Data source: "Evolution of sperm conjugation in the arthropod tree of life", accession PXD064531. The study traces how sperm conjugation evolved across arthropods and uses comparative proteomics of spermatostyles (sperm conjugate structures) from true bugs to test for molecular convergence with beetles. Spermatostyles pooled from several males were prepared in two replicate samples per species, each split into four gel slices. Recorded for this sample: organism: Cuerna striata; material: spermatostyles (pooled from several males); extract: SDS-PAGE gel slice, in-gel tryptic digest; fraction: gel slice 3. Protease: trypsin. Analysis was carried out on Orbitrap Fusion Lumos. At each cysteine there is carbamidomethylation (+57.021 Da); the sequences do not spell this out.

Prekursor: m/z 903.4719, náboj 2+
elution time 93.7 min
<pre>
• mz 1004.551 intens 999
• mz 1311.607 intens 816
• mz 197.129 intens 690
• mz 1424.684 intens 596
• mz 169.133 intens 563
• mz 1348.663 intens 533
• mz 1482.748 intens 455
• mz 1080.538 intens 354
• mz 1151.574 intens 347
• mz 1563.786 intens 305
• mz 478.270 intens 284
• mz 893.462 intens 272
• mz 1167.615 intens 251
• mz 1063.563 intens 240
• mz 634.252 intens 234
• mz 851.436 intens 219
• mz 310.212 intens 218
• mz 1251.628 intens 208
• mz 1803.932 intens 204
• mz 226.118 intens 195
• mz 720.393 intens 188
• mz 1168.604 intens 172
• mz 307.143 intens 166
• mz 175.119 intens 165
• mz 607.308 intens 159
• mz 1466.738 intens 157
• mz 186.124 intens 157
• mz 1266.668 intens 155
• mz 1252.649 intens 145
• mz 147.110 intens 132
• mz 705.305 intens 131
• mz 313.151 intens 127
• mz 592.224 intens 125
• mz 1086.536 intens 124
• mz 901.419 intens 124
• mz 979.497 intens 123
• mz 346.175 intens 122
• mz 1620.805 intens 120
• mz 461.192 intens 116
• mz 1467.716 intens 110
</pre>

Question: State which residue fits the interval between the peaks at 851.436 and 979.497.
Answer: Peak-to-peak difference 128.061; matches glutamine (Q), residue mass 128.059.

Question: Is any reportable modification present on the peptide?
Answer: No reportable modification.

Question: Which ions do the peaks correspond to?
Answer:
147.110,y1
478.270,y4
607.308,y5
720.393,y6
851.436,y7
979.497,y8
1080.538,y9
1151.574,y10
1311.607,y11
1424.684,y12
1620.805,y14
186.124,b2
1086.536,b10
310.212,int. PVI

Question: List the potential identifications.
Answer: GKPVICATQMLESMIK
Estimated confidence: confident, 99%

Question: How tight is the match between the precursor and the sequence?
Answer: Against the calculated m/z of 903.4697, the error is +2.4 ppm.

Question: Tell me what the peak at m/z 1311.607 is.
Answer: The annotation at m/z 1311.607 is y11, which stands for the last 11 residues (CATQMLESMIK), charge 1+.

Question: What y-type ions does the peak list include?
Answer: y1, y4, y5, y6, y7, y8, y9, y10, y11, y12 and y14.

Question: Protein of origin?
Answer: Pyruvate kinase (g.25095, A0A1B6G1K6, Cuerna arida), residues 371 to 386.